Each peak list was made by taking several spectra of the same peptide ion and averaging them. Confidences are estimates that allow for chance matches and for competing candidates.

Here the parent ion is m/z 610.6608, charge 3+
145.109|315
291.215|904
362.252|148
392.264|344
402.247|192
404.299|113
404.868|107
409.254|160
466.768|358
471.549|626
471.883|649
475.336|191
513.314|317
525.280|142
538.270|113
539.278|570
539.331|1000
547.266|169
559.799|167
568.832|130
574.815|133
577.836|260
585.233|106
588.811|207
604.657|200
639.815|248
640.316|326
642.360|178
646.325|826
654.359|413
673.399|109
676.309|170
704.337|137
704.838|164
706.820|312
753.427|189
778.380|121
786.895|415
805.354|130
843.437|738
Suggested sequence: [+144.1021]-IC[+57.0215]EEEK[+144.1021]VDFTK[+144.1021] (firm)
PTMs: an iTRAQ 4-plex tag on the N-terminus, carbamidomethylation on C2, an iTRAQ 4-plex tag on K6 and an iTRAQ 4-plex tag on K11
Elemental formula: C72[13C]9H132N17[15N]3O25S
Bond coverage: 9 of 10
Identified fragments:
145.109 whole tag
291.215 y1
392.264 y2
402.247 int. EK[+144.1021]
513.314 y6 2+
539.278 b6 2+
539.331 y3
547.266 b3
568.832 y7-H2O 2+
577.836 y7 2+
588.811 b7 2+
604.657 parent-H2O 3+
642.360 y8 2+
646.325 b8 2+
654.359 y4
676.309 b4
753.427 y5
778.380 y10-NH3 2+
786.895 y10 2+
805.354 b5

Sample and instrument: The origin of the sample is Plasmodium falciparum. For these spectra the fragmentation method was HCD.